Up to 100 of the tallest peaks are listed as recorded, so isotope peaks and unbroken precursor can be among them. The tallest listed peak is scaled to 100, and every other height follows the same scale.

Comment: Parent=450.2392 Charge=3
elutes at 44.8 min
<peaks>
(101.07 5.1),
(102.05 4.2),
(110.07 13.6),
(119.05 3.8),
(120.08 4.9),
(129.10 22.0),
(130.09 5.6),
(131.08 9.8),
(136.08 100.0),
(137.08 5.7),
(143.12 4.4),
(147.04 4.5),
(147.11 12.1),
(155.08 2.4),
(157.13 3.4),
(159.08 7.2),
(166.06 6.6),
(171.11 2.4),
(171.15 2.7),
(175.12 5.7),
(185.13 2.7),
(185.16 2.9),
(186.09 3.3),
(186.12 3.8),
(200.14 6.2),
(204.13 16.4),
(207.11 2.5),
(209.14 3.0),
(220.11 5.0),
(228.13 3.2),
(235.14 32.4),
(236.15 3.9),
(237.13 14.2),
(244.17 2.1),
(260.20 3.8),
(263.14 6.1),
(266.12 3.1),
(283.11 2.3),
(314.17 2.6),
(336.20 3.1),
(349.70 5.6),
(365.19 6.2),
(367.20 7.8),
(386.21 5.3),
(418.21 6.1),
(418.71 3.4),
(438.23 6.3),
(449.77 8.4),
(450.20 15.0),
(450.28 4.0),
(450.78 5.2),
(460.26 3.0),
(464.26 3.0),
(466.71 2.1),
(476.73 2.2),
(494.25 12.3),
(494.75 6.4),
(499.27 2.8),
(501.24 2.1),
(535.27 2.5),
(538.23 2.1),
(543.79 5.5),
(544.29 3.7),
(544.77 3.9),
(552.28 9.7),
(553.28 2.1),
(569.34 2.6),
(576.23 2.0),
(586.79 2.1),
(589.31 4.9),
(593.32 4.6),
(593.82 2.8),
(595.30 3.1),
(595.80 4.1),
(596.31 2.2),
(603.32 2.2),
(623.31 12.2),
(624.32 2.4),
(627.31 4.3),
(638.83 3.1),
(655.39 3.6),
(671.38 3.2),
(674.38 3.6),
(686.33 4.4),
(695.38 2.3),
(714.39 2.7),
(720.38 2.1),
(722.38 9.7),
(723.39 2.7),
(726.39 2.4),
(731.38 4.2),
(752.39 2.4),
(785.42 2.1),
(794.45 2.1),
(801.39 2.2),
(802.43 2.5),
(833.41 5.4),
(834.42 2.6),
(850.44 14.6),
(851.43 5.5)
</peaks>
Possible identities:
* YVVHQVANAYGK (99%)
Modifications: none | Chemical formula: C62H93N17O17 | Monoisotopic mass: 1347.6935 Da | Bonds covered: 11 of 11 | Order taken from the database: none
Assigned peaks:
101.07	immonium Q
110.07	immonium H
129.10	y(1)-18
130.09	y(1)-17
136.08	immonium Y
137.08	immonium Y 13C
143.12	int VA-28
147.11	y(1)
171.11	int VA
186.09	int AN
186.12	y(2)-18
200.14	int QV-28
204.13	y(2)
209.14	int VH-28
228.13	int QV
235.14	a(2)
236.15	a(2) 13C
237.13	int VH
263.14	b(2)
266.12	int HQ
314.17	b(5)(2+)
336.20	int VVH
365.19	int VHQ
367.20	y(3)
438.23	y(4)
464.26	int VVHQ
494.25	y(9)(2+)
494.75	y(9)(2+) 13C
499.27	b(4)
543.79	y(10)(2+)
544.29	y(10)(2+) 13C
552.28	y(5)
553.28	y(5) 13C
593.32	y(11)(2+)
593.82	y(11)(2+) 13C
623.31	y(6)
624.32	y(6) 13C
722.38	y(7)
723.39	y(7) 13C
726.39	b(6)
833.41	y(8)-17
834.42	y(8)-17 13C
850.44	y(8)
851.43	y(8) 13C

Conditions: The enzyme used for digestion was trypsin. Measured on Orbitrap Exploris 480 (HCD).